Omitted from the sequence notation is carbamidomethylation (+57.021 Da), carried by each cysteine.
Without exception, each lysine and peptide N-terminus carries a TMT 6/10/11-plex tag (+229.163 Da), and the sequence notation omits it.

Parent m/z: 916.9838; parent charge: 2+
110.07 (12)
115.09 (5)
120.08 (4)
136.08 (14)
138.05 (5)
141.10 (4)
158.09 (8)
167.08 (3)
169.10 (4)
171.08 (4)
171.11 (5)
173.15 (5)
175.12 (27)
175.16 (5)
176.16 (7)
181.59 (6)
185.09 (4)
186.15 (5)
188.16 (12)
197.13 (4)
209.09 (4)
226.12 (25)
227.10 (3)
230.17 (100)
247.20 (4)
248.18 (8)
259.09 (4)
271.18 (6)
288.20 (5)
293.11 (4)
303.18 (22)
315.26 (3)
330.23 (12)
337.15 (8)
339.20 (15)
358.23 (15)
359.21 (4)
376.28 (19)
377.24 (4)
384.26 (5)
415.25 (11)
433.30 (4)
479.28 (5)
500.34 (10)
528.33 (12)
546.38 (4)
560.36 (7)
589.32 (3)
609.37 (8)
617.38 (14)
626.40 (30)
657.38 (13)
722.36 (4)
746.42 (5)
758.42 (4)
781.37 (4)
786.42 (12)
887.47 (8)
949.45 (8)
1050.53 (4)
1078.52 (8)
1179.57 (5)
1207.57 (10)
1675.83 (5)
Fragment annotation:
175.12  y1
288.20  y2
626.40  y5
358.23  b1
415.25  b2
528.33  b3
657.38  b4
786.42  b5
1078.52  b7
1207.57  b8
158.09  y1-NH3
271.18  y2-NH3
384.26  y3-NH3
609.37  y5-NH3
330.23  a1
500.34  a3
758.42  a5
1050.53  a7
1179.57  a8
339.20  int(PQL)
136.08  immonium Y
230.17  cleaved tag
Candidate peptides:
1. QGLEEEYEPQLLR, very high
Formula: C78[13C]4H130N19[15N]O27
Theoretical neutral mass: 1831.9519 Da
Error: +0.6 ppm
Matched intensity: 55%
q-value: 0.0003
Measured neutral mass: 1831.953 Da
Order taken from the database: E6-Y7, P9-L11

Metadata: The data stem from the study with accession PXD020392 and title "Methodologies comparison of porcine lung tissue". Organism: Sus scrofa domesticus. Digestion: trypsin. Peptides were fragmented with HCD and the spectra were recorded on Orbitrap Fusion Lumos.